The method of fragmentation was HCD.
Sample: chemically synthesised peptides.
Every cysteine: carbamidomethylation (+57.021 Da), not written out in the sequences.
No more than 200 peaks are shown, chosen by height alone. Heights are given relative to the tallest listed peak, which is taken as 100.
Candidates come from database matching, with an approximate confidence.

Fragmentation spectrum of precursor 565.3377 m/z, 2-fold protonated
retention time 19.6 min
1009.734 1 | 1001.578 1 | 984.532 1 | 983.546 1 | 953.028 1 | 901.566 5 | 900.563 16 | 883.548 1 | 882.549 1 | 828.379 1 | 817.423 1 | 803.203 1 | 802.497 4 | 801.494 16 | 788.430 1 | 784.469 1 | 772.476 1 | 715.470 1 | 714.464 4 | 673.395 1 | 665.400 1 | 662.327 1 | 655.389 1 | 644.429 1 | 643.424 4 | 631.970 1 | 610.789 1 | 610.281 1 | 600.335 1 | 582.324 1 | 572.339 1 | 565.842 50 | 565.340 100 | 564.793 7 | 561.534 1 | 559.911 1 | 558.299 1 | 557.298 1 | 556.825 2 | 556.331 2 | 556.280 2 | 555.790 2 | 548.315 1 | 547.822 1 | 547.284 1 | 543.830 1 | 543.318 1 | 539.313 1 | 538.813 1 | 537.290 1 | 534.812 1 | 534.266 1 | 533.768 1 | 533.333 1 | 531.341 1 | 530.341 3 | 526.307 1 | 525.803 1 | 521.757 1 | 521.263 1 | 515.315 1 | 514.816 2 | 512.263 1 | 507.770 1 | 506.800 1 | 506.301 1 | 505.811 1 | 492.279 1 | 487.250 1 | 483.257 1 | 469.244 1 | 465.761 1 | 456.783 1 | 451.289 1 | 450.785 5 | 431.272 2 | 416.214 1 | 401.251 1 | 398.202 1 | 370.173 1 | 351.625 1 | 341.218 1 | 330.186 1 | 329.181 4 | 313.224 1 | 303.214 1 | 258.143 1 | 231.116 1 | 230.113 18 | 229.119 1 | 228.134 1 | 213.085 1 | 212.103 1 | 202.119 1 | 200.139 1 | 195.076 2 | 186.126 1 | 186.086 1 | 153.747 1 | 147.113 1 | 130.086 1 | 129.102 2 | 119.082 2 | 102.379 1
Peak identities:
  147.113 y1
  303.214 y2
  431.272 y3
  530.341 y4
  643.424 y5
  714.464 y6
  801.494 y7
  401.251 y7++
  900.563 y8
  450.785 y8++
  514.816 y9++
  230.113 b2
  329.181 b3
  416.214 b4
  487.250 b5
  600.335 b6
  129.102 y1-H2O
  130.086 y1-NH3
  784.469 y7-NH3
  882.549 y8-H2O
  505.811 y9-H2O++
  506.301 y9-NH3++
  212.103 b2-H2O
  213.085 b2-NH3
  398.202 b4-H2O
  469.244 b5-H2O
  582.324 b6-H2O
  202.119 a2
  572.339 a6
  556.331 precursor-H2O++
  556.825 precursor-NH3++
  565.340 precursor++
  200.139 internal QV-CO
  228.134 internal QV
  258.143 internal VSA
  341.218 internal IVQ
  231.116 b2 isotope
  330.186 b3 isotope
  451.289 y8++ isotope
  506.800 y9-NH3++ isotope
  515.315 y9++ isotope
  531.341 y4 isotope
  565.842 precursor++ isotope
  644.429 y5 isotope
  715.470 y6 isotope
  802.497 y7 isotope
  883.548 y8-H2O isotope
  901.566 y8 isotope
Rank 1: TQVSAIVQRK, near certain
Chemical formula: C48H88N16O15
Monoisotopic mass: 1128.6615 Da
Precursor mass error: -0.6 ppm
Bonds covered: 9 of 9
Precursor neutral mass: 1128.661 Da